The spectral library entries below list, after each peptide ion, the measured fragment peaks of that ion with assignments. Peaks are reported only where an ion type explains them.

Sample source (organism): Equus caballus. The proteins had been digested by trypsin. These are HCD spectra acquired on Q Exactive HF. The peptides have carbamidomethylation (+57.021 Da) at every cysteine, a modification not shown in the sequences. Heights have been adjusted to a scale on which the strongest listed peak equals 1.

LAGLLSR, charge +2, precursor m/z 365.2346
86.0964; 1.000 imm(L/I) | 143.1186; 0.021 int GL-CO | 157.1334; 0.420 a2 |
171.1127; 0.019 int GL | 175.1187; 0.071 y1 | 185.1284; 0.216 b2 |
201.1243; 0.023 int LS | 242.1500; 0.084 b3 | 245.1257; 0.025 y2-NH3 |
262.1496; 0.037 y2 | 358.2129; 0.014 y3-NH3 | 375.2339; 0.085 y3 |
488.3216; 0.017 y4 | 545.3397; 0.286 y5 | 616.3788; 0.144 y6
Est. probability: 0.99

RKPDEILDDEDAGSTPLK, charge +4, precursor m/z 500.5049
260.1969; 0.168 y2 | 357.2481; 0.600 y3 | 370.2067; 0.227 b6++ |
458.3010; 0.199 y4 | 497.2840; 0.150 b4 | 541.7766; 0.813 b9++ |
545.3298; 0.200 y5 | 602.3492; 1.000 y6 | 606.3021; 0.199 b10++ |
626.3245; 0.157 b5 | 663.8129; 0.661 b11++ | 673.3875; 0.306 y7 |
739.4100; 0.367 b6 | 788.4158; 0.206 y8
Est. probability: 0.99